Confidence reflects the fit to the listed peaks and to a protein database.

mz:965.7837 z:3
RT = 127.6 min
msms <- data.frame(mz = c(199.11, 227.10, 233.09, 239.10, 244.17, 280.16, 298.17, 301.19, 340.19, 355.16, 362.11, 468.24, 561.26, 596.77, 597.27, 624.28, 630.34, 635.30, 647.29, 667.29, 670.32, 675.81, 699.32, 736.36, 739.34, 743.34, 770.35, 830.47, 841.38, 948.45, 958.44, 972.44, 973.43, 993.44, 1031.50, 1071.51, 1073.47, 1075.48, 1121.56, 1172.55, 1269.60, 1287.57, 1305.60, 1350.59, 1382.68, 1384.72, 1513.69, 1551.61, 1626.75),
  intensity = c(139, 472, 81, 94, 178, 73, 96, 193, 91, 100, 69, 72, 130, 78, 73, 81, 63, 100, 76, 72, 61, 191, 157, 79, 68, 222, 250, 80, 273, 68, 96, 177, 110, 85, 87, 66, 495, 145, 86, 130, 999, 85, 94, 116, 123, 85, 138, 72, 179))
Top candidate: PEIQSDWHQATGYLPVTMAAYEMTR
Match confidence: 99%
Modified residues: none | Elemental formula: C128H191N33O40S2 | Precursor mass error: -2.6 ppm | Backbone bonds with an ion: 16 of 24 | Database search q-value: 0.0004 | Protein: sn-glycerol-3-phosphate-binding periplasmic protein UgpB (ugpB, Q1LLP2) | Location: 333-357 | Neutral mass: 2894.329 Da
Marked peaks:
| m/z | ion |
|---|---|
| 199.11 | a2 |
| 227.10 | b2 |
| 233.09 | int. TM |
| 280.16 | int. PVT-18 |
| 298.17 | int. PVT |
| 340.19 | b3 |
| 468.24 | b4 |
| 561.26 | b9^2 |
| 596.77 | b10^2 |
| 635.30 | y11^2 |
| 647.29 | b11^2 |
| 667.29 | b12-17^2 |
| 675.81 | b12^2 |
| 699.32 | y5 |
| 770.35 | y6 |
| 841.38 | y7 |
| 972.44 | y8 |
| 993.44 | b8 |
| 1073.47 | y9 |
| 1172.55 | y10 |
| 1269.60 | y11 |
| 1350.59 | b12 |
| 1382.68 | y12 |
| 1513.69 | b13 |
| 1626.75 | b14 |

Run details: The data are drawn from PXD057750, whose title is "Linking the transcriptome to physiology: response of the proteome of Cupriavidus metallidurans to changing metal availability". The sample comes from Cupriavidus metallidurans CH34. Recorded for this sample: medium: Tris-buffered mineral salt medium with sodium gluconate. Digestion was done with trypsin. Mass spectrometer Orbitrap Exploris 480, fragmentation HCD.